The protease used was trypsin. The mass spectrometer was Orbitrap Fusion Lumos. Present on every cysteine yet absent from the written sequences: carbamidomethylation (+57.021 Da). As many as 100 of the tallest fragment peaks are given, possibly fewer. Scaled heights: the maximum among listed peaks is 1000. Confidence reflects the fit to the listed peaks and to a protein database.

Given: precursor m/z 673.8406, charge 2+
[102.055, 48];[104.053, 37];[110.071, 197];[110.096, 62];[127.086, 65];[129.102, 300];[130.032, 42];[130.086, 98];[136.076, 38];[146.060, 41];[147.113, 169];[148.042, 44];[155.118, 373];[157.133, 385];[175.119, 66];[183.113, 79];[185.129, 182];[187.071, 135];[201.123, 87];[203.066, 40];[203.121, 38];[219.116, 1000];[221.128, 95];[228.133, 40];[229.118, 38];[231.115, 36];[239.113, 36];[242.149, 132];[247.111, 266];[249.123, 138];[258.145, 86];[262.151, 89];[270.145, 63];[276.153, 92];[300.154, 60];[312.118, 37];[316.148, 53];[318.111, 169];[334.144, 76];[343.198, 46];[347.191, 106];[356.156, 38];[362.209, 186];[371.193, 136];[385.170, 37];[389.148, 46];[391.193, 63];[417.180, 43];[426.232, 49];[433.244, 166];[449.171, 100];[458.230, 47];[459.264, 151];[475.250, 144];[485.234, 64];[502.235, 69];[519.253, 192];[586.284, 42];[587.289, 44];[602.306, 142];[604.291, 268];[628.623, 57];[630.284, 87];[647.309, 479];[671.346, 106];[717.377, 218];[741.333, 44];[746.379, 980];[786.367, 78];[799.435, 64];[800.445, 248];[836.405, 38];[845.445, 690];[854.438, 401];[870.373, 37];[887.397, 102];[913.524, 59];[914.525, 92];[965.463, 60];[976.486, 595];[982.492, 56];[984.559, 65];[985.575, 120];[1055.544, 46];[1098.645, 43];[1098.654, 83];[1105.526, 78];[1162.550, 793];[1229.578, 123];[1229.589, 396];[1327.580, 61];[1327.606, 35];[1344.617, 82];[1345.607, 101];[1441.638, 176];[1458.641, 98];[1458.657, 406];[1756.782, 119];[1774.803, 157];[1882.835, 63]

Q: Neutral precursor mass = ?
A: Taking the proton mass 1.00728 off the m/z and then multiplying by 2 gives 1345.667 Da.

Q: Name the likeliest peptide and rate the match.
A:
1. ALGEMVVQQESR (confidence 99%)

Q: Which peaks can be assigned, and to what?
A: y(1) +R (175.119), y(2) +S (262.151), y(3) +E (391.193), y(4) +Q (519.253), y(5) +Q (647.309), y(6) +V (746.379), y(7) +V (845.445), y(8) +M (976.486), y(9) +E (1105.526), y(10) +G (1162.550), b(2) +AL (185.129), b(3) +G (242.149), b(4) +E (371.193), b(5) +M (502.235), y(5)-17 (630.284), a(2) (157.133), a(4) (343.198), internal-LGE (300.154), internal-GEM (318.111), internal-GEMV (417.180), internal-VQQE (485.234), Imm-E (102.055), Imm-M (104.053)

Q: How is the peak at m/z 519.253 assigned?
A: Peak m/z 519.253 -> y(4): the last 4 residues (QESR), charge 1+.

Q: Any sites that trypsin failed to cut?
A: No missed sites.